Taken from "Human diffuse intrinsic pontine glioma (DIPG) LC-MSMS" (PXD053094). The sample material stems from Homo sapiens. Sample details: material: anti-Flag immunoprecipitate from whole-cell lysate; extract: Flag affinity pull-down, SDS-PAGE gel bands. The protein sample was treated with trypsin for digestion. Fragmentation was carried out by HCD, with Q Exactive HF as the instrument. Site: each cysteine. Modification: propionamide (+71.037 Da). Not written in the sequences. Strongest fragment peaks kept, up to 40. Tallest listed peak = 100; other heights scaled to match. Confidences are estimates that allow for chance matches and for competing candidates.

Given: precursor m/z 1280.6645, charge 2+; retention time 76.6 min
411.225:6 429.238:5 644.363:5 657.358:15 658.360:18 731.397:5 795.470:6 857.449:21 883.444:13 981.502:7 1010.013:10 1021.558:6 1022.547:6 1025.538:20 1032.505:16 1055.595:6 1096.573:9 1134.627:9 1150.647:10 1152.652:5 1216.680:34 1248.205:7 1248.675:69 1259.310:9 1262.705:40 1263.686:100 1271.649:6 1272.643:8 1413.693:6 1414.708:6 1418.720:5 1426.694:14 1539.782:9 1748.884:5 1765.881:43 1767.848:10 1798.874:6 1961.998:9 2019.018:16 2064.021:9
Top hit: LDVTLGPVPEIGGSEAPAPQNKDQK
Est. probability: 0.90
Modifications: none
Formula: C111H182N30O39
Error: -1.4 ppm
Bonds covered: 10 of 24
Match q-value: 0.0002
Protein match: Probable rRNA-processing protein EBP2 (EBNA1BP2, Q99848)
Observed mass: 2559.314 Da
Order not shown by the fragments: L1-T4, P7-V8, P9-E10, S14-E15, P17-A18, P19-K25
Fragment ions:
411.225 6 b(4)-H2O
429.238 5 b(4)
644.363 5 ?
657.358 15 ?
658.360 18 ?
731.397 5 ?
795.470 6 b(8)
857.449 21 y(7)
883.444 13 y(17) 2+
981.502 7 y(19) 2+
1010.013 10 y(20) 2+
1021.558 6 b(10)
1022.547 6 ?
1025.538 20 y(9)
1032.505 16 ?
1055.595 6 ?
1096.573 9 y(10)
1134.627 9 ?
1150.647 10 ?
1152.652 5 ?
1216.680 34 ?
1248.205 7 ?
1248.675 69 b(13)
1259.310 9 ?
1262.705 40 ?
1263.686 100 ?
1271.649 6 p-H2O 2+
1272.643 8 ?
1413.693 6 ?
1414.708 6 ?
1418.720 5 ?
1426.694 14 y(14)
1539.782 9 y(15)
1748.884 5 ?
1765.881 43 y(17)
1767.848 10 ?
1798.874 6 ?
1961.998 9 y(19)
2019.018 16 y(20)
2064.021 9 ?